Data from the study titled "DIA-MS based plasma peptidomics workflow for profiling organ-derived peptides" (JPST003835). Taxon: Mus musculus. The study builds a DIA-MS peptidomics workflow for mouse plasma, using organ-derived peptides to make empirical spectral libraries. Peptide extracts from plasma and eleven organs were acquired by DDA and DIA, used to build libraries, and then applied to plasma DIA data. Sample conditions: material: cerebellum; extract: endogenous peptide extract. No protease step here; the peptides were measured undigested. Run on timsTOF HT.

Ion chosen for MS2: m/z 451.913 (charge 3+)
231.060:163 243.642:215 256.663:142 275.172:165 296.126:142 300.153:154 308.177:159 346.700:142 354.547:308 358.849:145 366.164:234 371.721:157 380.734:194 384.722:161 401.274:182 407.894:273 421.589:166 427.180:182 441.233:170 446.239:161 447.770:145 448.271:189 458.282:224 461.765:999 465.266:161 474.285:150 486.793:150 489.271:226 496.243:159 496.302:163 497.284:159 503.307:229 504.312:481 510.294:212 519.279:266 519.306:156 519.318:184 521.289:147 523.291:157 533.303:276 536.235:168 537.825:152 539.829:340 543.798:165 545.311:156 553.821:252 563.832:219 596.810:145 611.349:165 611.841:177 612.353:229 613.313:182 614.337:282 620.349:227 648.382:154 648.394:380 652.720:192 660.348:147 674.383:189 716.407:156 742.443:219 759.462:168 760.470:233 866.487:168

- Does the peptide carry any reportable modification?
  The answer is no.

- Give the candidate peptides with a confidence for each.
  KRFAAGKYLADN (high)

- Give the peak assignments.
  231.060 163 y2-17
243.642 215 b4-17(2+)
256.663 142 ?
275.172 165 ?
296.126 142 ?
300.153 154 internal-LAD
308.177 159 ?
346.700 142 ?
354.547 308 ?
358.849 145 ?
366.164 234 ?
371.721 157 b7-17(2+)
380.734 194 ?
384.722 161 ?
401.274 182 ?
407.894 273 ?
421.589 166 ?
427.180 182 ?
441.233 170 ?
446.239 161 precursor-17(3+)
447.770 145 ?
448.271 189 ?
458.282 224 ?
461.765 999 b8(2+)
465.266 161 ?
474.285 150 ?
486.793 150 ?
489.271 226 ?
496.243 159 ?
496.302 163 ?
497.284 159 ?
503.307 229 b4
504.312 481 ?
510.294 212 ?
519.279 266 ?
519.306 156 ?
519.318 184 ?
521.289 147 ?
523.291 157 ?
533.303 276 ?
536.235 168 ?
537.825 152 ?
539.829 340 ?
543.798 165 ?
545.311 156 b10-17(2+)
553.821 252 b10(2+)
563.832 219 ?
596.810 145 ?
611.349 165 b11(2+)
611.841 177 ?
612.353 229 ?
613.313 182 y11(2+)
614.337 282 b6-17
620.349 227 ?
648.382 154 ?
648.394 380 ?
652.720 192 ?
660.348 147 ?
674.383 189 ?
716.407 156 ?
742.443 219 b7-17
759.462 168 b7
760.470 233 ?
866.487 168 ?

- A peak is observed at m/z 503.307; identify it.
  The ion at m/z 503.307 is b4, corresponding to the first 4 residues (KRFA), charge 1+.